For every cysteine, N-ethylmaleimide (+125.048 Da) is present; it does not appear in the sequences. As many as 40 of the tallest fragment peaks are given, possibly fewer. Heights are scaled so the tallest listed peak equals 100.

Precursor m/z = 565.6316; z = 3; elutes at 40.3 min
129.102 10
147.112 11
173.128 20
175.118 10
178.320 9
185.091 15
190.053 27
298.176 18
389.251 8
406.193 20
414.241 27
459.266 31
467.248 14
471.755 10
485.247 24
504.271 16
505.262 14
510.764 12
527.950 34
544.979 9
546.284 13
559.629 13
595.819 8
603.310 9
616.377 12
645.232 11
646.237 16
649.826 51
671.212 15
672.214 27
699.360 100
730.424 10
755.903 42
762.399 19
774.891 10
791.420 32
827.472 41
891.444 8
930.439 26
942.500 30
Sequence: [+42.0106]-AALVNRHESAVVSGDK
Chance of being right: 0.99
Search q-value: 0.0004
Fragment annotation: 147.112 [y1], 406.193 [y4], 505.262 [y5], 762.399 [y8], 891.444 [y9], 649.826 [y12(2+)], 699.360 [y13(2+)], 755.903 [y14(2+)], 504.271 [y14(3+)], 791.420 [y15(2+)], 527.950 [y15(3+)], 185.091 [b2], 298.176 [b3], 467.248 [b8(2+)], 510.764 [b9(2+)], 546.284 [b10(2+)], 595.819 [b11(2+)], 774.891 [b15(2+)], 129.102 [y1-H2O], 559.629 [p-H2O(3+)]

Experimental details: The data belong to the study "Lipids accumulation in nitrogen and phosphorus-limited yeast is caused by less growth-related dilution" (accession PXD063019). The study covers Yarrowia lipolytica and Rhodotorula toruloides. Sample conditions: strain: IFO0880; material: cells; method: label-free data-dependent acquisition, Orbitrap Fusion Lumos. Digestion of the proteins employed trypsin. The fragments were produced by HCD.